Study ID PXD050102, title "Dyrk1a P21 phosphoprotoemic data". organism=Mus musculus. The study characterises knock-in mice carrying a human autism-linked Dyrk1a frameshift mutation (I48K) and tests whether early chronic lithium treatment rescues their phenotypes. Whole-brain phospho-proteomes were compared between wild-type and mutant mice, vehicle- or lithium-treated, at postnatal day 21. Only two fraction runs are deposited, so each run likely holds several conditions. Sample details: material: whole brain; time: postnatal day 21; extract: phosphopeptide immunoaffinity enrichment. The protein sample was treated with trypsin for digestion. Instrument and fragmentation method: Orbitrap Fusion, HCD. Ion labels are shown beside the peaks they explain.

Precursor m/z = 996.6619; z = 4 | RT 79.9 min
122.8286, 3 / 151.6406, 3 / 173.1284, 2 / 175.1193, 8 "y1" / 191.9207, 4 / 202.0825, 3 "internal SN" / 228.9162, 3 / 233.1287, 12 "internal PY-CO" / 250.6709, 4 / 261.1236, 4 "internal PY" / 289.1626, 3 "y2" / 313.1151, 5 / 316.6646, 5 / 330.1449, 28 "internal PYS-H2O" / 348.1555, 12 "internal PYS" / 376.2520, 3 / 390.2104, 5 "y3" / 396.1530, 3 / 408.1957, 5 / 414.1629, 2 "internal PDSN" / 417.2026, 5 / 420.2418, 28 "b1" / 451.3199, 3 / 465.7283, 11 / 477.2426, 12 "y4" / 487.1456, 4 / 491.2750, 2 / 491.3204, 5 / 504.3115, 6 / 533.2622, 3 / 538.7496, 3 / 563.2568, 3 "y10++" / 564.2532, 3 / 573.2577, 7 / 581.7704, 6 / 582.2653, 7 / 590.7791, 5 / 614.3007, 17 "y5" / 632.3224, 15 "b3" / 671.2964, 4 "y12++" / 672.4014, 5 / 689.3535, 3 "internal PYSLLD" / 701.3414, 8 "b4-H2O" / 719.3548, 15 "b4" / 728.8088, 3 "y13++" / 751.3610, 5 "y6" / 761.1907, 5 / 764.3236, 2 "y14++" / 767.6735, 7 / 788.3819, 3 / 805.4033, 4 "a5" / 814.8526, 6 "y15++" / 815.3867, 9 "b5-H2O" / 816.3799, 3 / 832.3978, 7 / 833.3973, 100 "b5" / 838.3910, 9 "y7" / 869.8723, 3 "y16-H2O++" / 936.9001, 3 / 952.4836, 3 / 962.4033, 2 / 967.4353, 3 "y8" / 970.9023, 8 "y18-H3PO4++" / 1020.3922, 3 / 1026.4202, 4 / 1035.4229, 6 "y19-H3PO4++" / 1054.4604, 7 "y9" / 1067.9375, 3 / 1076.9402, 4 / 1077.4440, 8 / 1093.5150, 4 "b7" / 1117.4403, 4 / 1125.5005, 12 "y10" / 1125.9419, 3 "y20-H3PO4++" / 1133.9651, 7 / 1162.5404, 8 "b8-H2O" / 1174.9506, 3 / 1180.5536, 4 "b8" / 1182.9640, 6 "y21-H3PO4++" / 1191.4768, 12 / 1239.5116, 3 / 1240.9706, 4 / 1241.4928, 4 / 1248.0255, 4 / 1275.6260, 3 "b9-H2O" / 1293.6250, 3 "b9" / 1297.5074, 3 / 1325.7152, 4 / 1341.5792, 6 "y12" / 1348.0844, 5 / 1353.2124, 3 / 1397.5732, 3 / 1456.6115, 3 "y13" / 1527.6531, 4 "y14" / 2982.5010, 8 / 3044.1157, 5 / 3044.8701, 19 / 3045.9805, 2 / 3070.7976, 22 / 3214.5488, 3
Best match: (+304.21)-DPDSNPYSLLDNT(+79.97)ES(+79.97)DQTADTDASESHHSTNR - moderate, 80%; alternatively (+304.21)-DPDSNPYSLLDNT(+79.97)ESDQT(+79.97)ADTDASESHHSTNR - very low, 15%
The fragments leave the site open.
From protein: RNA-binding protein FXR1 (Fxr1, Q61584) | Location: 500-531 | Organism: Mus musculus | Measured neutral mass: 3982.618 Da